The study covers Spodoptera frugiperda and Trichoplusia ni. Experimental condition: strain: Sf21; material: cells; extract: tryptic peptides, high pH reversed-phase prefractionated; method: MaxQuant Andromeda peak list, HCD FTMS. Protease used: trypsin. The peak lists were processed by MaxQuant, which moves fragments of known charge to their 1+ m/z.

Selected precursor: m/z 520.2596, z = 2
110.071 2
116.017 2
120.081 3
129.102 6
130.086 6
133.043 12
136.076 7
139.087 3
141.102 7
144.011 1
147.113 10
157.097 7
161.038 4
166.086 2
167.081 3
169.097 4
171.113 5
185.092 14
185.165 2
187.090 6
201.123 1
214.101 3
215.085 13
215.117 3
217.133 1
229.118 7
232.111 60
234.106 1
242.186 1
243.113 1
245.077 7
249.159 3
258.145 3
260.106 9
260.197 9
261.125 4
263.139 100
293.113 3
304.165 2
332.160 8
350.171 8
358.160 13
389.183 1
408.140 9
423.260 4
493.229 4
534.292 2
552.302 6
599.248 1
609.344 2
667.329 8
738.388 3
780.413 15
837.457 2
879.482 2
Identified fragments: 147.113 = y1 | 260.197 = y2 | 423.260 = y3 | 552.302 = y4 | 667.329 = y5 | 780.413 = y6 | 879.482 = y7 | 260.106 = b2 | 129.102 = y1-H2O | 130.086 = y1-NH3 | 242.186 = y2-H2O | 534.292 = y4-H2O | 599.248 = b5-H2O | 133.043 = a1 | 232.111 = a2 | 358.160 = internal IDE | 408.140 = internal DEY | 136.076 = imm. Y
Likeliest peptide: C[Carbamidomethyl]VIDEYIK
Confidence: 0.99
Theoretical neutral mass: 1038.5056 Da
Backbone bonds with an ion: 7 of 7
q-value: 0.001
Precursor neutral mass: 1038.505 Da
Stretches of unproven order: none